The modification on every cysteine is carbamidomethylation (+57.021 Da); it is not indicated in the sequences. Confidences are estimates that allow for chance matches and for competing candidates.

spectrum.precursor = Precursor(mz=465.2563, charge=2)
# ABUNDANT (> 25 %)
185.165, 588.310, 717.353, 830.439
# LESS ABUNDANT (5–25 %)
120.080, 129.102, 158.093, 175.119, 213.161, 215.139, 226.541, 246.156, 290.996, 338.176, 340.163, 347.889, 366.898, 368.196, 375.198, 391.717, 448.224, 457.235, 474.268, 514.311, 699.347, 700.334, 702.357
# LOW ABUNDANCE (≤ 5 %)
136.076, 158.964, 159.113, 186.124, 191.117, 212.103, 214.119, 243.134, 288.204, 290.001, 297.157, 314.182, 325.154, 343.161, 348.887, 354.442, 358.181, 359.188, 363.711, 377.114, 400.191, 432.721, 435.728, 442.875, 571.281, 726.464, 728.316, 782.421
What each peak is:
158.093,y1-17
175.119,y1
185.165,a2
186.124,int NV-28
213.161,b2
214.119,int NV
215.139,int LE-28
243.134,int LE
246.156,y2
325.154,int ENV-18
343.161,int ENV
375.198,y3
474.268,y4
571.281,y5-17
588.310,y5
699.347,y6-18
700.334,y6-17
717.353,y6
830.439,y7
Hits:
* VLENVEAR (prob. 0.99)
Modified residues: none
Chemical formula: C39H68N12O14
Calculated mass: 928.4978 Da
Explained intensity: 68%
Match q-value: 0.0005
From protein: 4-aminobutyrate aminotransferase (FOMPIDRAFT_38932, S8G2K4)
Protein positions: 331-338
Order not shown by the fragments: none

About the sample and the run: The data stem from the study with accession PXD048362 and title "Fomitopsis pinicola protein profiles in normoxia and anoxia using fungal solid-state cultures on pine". The material is from Fomitopsis pinicola. Cleaved with trypsin. The spectra were recorded on Orbitrap Exploris 480.